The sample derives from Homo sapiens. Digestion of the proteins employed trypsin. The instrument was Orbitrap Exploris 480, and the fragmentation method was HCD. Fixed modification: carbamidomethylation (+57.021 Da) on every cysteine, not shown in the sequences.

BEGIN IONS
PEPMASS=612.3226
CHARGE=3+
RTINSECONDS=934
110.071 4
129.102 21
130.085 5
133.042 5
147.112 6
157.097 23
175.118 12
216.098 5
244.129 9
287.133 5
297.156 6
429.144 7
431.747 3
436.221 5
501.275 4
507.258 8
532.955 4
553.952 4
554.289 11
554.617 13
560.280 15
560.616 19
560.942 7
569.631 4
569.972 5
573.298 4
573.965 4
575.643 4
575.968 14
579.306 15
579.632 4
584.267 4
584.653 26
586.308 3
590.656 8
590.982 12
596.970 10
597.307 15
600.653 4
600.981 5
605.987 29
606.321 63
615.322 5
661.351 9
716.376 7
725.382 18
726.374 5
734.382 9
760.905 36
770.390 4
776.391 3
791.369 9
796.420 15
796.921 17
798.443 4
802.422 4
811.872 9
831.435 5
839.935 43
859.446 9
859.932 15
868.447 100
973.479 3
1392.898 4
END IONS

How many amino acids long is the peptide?
Residue count: 18.

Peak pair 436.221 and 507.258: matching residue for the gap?
With a residue mass of 71.037, alanine (A) matches the gap of 71.037.

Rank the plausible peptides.
VGSAAQTRAMKQVAGTMK 99%

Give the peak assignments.
- 129.102: a2+
- 130.085: y1-NH3+
- 147.112: y1+
- 157.097: b2+
- 216.098: int GSA
- 244.129: b3+
- 287.133: int GSAA
- 297.156: b4-H2O+
- 431.747: y8++
- 436.221: y4+
- 507.258: y5+
- 606.321: y6+
- 615.322: b12++
- 661.351: y12++
- 716.376: y7-H2O+
- 725.382: y13++
- 734.382: y7+
- 760.905: y14++
- 796.420: y15++
- 796.921: y15++ 13C
- 831.435: y16-NH3++
- 839.935: y16++
- 859.446: y17-H2O++
- 859.932: y17-NH3++
- 868.447: y17++
- 973.479: b10+

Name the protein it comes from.
ATP synthase F(1) complex subunit alpha, mitochondrial (ATP5F1A, P25705), residues 417 to 434.